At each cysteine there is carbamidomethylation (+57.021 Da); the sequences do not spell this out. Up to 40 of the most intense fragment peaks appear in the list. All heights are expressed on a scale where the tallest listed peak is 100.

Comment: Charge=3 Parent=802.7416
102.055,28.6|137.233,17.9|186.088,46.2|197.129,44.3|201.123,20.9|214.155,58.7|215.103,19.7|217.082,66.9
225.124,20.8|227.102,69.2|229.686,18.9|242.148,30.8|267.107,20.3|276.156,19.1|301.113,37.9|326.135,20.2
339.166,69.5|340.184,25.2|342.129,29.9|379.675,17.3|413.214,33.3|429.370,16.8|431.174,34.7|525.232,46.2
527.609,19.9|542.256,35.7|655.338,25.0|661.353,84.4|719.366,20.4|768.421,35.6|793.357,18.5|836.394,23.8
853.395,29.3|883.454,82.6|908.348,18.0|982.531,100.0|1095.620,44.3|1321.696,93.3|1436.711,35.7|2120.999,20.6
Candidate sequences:
1) QLNADISEVDPEIVDIIEHEK - 99%
Modified residues: none
Matched intensity: 83%
Backbone bonds with an ion: 11 of 20
Source protein: Serine hydroxymethyltransferase (LOC112289599, A0A2K1L9Z2)
Species: Physcomitrium patens
Order taken from the database: Q1-L2, N3-D5, S7-V9, P11-E12, I16-E18, E20-K21
Assignments: 102.06 = imm. E, 186.09 = internal-NA, 201.12 = internal-IS, 214.16 = a2, 215.10 = internal-VD, 217.08 = internal-SE, 225.12 = b2-NH3, 227.10 = internal-PE, 242.15 = b2, 267.11 = internal-EH, 276.16 = y2, 301.11 = internal-NAD, 339.17 = b3-NH3, 340.18 = internal-PEI, 342.13 = internal-DPE, 413.21 = y3, 431.17 = internal-SEVD, 525.23 = b5-NH3, 542.26 = b5, 655.34 = b6, 661.35 = y11^2, 768.42 = y6, 853.40 = b8-H2O, 883.45 = y7, 982.53 = y8, 1095.62 = y9, 1321.70 = y11, 1436.71 = y12

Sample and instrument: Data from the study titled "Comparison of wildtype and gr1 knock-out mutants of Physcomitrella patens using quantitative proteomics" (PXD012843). The biological source of the sample is Physcomitrium patens. Proteolysis: trypsin. Spectra from Q Exactive, fragmentation method HCD.